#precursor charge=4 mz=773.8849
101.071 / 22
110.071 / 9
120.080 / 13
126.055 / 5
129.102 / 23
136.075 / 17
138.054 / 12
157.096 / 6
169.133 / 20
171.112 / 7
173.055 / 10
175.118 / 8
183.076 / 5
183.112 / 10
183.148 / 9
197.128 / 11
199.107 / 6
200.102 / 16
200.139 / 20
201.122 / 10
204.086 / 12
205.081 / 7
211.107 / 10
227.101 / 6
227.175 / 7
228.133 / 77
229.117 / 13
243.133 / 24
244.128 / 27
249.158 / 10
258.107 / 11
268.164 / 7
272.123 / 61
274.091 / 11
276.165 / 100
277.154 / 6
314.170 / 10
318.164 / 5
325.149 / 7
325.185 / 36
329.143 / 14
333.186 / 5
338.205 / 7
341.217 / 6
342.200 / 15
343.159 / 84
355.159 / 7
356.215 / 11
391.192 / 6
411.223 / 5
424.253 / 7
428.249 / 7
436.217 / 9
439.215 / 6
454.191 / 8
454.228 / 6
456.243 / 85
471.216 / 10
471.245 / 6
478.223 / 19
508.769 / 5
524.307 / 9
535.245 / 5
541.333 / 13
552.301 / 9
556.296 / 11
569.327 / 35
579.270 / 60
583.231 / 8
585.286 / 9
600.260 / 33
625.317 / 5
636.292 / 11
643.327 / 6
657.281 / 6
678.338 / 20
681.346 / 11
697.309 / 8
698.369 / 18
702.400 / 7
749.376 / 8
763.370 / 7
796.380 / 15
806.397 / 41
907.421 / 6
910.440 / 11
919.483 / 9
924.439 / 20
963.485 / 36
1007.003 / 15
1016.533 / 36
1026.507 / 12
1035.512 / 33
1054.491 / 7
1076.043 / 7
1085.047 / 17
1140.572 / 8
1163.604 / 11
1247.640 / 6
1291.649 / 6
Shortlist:
#1 DGVAQEPVQVGSPTIEH[Carbamidomethyl]QFPLGAVTSDTR | weak
#2 DGVAQEPVQVGSPTIE[Carbamidomethyl]HQFPLGAVTSDTR | very weak
Positional isomers that this scan does not fully resolve.
Interpreted peaks, assuming the first:
101.071: immonium Q
110.071: immonium H
120.080: immonium F
129.102: internal GV-CO
157.096: internal GV
169.133: internal PV-CO
171.112: internal VA
173.055: b2
175.118: y1
183.112: internal VT-H2O
197.128: internal PV
199.107: internal PT
200.102: internal AQ
200.139: internal VQ-CO
201.122: internal VT
227.101: internal EP
228.133: internal VQ
243.133: internal IE
244.128: a3
258.107: internal QE
268.164: internal PLG
272.123: b3
276.165: y2
325.149: b4-H2O
325.185: internal PVQ
329.143: internal AQE
341.217: internal LGAV
343.159: b4
355.159: internal QEP
391.192: y3
424.253: internal PVQV
454.191: b5-NH3
454.228: internal QEPV
471.216: b5
478.223: y4
508.769: y10++
579.270: y5
583.231: b6-NH3
600.260: b6
678.338: y6
697.309: b7
749.376: y7
763.370: internal PTIEH[Carbamidomethyl]Q
796.380: b8
806.397: y8
919.483: y9
924.439: b9
963.485: y17++
1007.003: y18++
1016.533: y10
1026.507: y19-H2O++
1035.512: y19++
1076.043: y20-H2O++
1085.047: y20++
1163.604: y11
1291.649: y12

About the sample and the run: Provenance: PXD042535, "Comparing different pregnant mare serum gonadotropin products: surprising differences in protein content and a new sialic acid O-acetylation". Taxon: Equus caballus. The sample: material: pregnant mare serum gonadotropin product; product: company A. Peptides were produced with trypsin as the protease. Instrument: Q Exactive.